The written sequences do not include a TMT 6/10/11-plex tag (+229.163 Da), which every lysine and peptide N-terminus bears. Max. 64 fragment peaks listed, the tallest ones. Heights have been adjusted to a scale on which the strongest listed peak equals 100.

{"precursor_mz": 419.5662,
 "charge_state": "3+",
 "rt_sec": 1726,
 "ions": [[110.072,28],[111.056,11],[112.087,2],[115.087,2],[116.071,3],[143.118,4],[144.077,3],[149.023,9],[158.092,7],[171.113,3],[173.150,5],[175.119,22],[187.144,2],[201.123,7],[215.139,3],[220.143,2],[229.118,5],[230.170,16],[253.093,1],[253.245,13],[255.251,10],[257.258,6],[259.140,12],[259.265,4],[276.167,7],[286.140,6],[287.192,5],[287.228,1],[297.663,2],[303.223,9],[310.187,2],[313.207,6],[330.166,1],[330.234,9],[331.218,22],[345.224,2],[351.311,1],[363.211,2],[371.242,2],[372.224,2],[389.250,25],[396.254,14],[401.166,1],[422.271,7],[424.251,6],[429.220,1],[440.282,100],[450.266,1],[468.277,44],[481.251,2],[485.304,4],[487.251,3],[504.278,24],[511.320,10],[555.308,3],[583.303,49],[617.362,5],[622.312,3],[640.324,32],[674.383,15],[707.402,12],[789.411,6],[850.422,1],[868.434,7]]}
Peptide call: THDGLDLTR
Confidence: 99%
Elemental formula: C50[13C]4H90N15[15N]O18
Theoretical neutral mass: 1255.6724 Da
Mass error: +3.5 ppm
Matched intensity: 76%
Bond coverage: 8 of 8
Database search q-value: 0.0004
Observed mass: 1255.677 Da
Marked peaks: a2 at 440.282 | b3 at 583.303 | b2 at 468.277 | b4 at 640.324 | immonium H at 110.072 | y3 at 389.250 | y4 at 504.278 | b1 at 331.218 | y1 at 175.119 | tag ion at 230.170 | y6 at 674.383 | y2-17 at 259.140 | a1 at 303.223 | y2 at 276.167 | int. LD-28 at 201.123 | y1-17 at 158.092 | b6 at 868.434 | y7 at 789.411 | int. DGL at 286.140 | y5 at 617.362 | int. LD at 229.118 | int. GL-28 at 143.118 | y4-17 at 487.251 | a3 at 555.308 | b4-18 at 622.312 | int. GL at 171.113 | int. LT at 215.139 | y3-17 at 372.224 | immonium R-17 at 112.087 | y3-18 at 371.242 | int. LT-28 at 187.144 | int. DGLD at 401.166 | int. HD at 253.093 | b2-18 at 450.266 | int. DLT at 330.166 | b6-18 at 850.422

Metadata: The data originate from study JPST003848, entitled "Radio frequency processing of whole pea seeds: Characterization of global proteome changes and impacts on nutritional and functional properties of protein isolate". The sample comes from Lathyrus oleraceus subsp. oleraceus. Proteolytic enzyme: trypsin. Which instrument? Q Exactive.